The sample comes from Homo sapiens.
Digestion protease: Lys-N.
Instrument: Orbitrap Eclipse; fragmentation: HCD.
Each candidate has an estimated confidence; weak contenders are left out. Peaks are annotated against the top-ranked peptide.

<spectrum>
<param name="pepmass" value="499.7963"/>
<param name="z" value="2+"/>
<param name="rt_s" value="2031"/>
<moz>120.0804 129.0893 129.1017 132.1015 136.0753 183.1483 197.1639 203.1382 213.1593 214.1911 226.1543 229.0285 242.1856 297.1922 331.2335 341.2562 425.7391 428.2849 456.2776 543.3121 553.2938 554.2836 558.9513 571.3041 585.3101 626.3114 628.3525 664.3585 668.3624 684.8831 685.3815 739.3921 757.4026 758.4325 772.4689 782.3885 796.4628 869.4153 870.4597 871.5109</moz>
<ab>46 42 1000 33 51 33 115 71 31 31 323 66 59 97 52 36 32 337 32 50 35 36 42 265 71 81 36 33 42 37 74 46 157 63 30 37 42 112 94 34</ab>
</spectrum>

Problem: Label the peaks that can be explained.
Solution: y4 at 428.28; b5 at 571.30; y7 at 757.40; PKA internal at 297.19; y2 at 203.14; b2 at 242.19; y3 at 331.23; y5 at 543.31; y7-H2O at 739.39; b6 at 668.36; b7 at 796.46; b5-NH3 at 554.28; b3 at 341.26; b5-H2O at 553.29; y1 at 132.10; b4 at 456.28; b8-NH3^2 at 425.74; a2 at 214.19

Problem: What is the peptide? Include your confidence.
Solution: KIVDDPKAL
Reliability: 0.99
Alternatives: n/a

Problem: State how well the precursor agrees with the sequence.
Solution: The calculated m/z comes out at 499.7977, for an error of -2.8 ppm.

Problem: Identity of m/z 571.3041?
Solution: The peak at m/z 571.3041 comes from b5, that is, the first 5 residues (KIVDD), charge 1+.

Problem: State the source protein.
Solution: STE20/SPS1-related proline-alanine-rich protein kinase (STK39, Q9UEW8), residues 506 to 514.

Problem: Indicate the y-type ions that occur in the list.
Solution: y1, y2, y3, y4, y5 and y7.